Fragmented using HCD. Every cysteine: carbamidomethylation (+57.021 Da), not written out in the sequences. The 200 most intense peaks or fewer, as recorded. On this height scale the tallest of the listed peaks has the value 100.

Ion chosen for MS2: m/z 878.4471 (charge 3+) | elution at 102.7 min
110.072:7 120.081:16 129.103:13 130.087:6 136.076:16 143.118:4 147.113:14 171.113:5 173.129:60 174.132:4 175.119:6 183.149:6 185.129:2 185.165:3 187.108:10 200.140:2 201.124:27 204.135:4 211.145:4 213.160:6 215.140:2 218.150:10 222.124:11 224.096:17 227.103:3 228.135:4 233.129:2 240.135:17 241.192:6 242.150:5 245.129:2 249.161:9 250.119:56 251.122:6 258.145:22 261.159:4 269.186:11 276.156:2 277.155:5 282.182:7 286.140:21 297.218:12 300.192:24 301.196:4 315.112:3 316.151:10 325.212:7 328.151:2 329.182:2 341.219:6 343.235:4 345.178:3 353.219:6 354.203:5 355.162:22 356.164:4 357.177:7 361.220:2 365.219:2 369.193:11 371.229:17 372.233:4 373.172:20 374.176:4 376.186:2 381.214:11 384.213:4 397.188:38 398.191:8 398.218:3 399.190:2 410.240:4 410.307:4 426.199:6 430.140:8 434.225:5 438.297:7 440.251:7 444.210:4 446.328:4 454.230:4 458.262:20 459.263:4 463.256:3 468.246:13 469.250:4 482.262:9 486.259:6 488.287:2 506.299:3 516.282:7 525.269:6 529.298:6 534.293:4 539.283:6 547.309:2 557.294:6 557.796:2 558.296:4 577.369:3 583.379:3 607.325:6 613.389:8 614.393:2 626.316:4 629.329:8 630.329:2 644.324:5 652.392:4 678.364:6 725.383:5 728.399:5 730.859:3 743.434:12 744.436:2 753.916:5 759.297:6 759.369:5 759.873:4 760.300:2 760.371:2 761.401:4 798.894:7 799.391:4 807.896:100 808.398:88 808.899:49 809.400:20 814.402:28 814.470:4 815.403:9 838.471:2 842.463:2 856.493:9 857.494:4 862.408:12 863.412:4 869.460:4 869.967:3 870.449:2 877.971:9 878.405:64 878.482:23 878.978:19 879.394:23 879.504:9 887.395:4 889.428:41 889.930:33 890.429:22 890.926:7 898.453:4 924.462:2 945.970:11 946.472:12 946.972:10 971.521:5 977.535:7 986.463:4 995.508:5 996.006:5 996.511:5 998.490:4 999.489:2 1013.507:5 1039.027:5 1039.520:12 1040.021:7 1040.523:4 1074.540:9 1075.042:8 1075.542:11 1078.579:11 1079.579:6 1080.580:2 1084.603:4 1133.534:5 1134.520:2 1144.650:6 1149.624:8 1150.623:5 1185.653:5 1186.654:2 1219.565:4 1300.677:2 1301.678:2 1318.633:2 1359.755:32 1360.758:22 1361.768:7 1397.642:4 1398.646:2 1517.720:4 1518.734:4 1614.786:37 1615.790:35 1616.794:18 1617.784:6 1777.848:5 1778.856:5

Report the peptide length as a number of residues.
24 residues long.

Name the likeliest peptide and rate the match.
1) SLDGLASVLYPGCDTLDKVFTYAK	almost certain, 99%

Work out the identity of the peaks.
y1+ 147.113; y2+ 218.150; y3+ 381.214; y4+ 482.262; y5+ 629.329; y6+ 728.399; y8+ 971.521; y9+ 1084.603; y10+ 1185.653; y11+ 1300.677; y12++ 730.859; y13+ 1517.720; y13++ 759.369; y14+ 1614.786; y14++ 807.896; y15++ 889.428; y16++ 945.970; y17++ 995.508; y18++ 1039.027; y19++ 1074.540; b2+ 201.124; b3+ 316.151; b4+ 373.172; b5+ 486.259; b6+ 557.294; b7+ 644.324; b17+ 1777.848; y1-H2O+ 129.103; y1-NH3+ 130.087; y2-H2O+ 200.140; y9-NH3++ 534.293; y14-H2O++ 798.894; b4-H2O+ 355.162; b5-H2O+ 468.246; b6-H2O+ 539.283; b7-H2O+ 626.316; b8-H2O+ 725.383; b9-H2O+ 838.471; a2+ 173.129; a4+ 345.178; a5+ 458.262; a6+ 529.298; internal GL-CO 143.118; internal GL 171.113; internal LA 185.129; internal VL-CO 185.165; internal SV 187.108; internal VL 213.160; internal TL 215.140; internal ASV-H2O 240.135; internal GLA 242.150; internal LY-CO 249.161; internal ASV 258.145; internal LY 277.155; internal SVL-H2O 282.182; internal LDG 286.140; internal SVL 300.192; internal PGC 315.112; internal GLAS 329.182; internal DGLA 357.177; internal LASV 371.229; internal PGCD 430.140; internal SVLY 463.256; immonium F 120.081; immonium Y 136.076; a2+ M+1 174.132; internal SVL M+1 301.196; b4-H2O+ M+1 356.164; internal LASV M+1 372.233; b4+ M+1 374.176; a5+ M+1 459.263; b5-H2O+ M+1 469.250; b6+ M+1 558.296; y5+ M+1 630.329; y13++ M+1 759.873; y13++ M+2 760.371; y14-H2O++ M+1 799.391; y14++ M+1 808.398; y14++ M+2 808.899; y14++ M+3 809.400; y15++ M+1 889.930; y15++ M+2 890.429; y15++ M+3 890.926; y16++ M+1 946.472; y16++ M+2 946.972; y17++ M+1 996.006; y17++ M+2 996.511; y18++ M+1 1039.520; y18++ M+2 1040.021; y18++ M+3 1040.523; y19++ M+1 1075.042; y19++ M+2 1075.542; y10+ M+1 1186.654; y11+ M+1 1301.678; y13+ M+1 1518.734; y14+ M+1 1615.790; y14+ M+2 1616.794; y14+ M+3 1617.784; b17+ M+1 1778.856

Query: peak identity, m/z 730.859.
Identity of m/z 730.859: y12++ - the last 12 residues (CDTLDKVFTYAK), charge 2+.

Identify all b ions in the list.
b2, b3, b4, b5, b6, b7 and b17.

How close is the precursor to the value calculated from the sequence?
Calculated m/z: 878.4438; error: +3.8 ppm.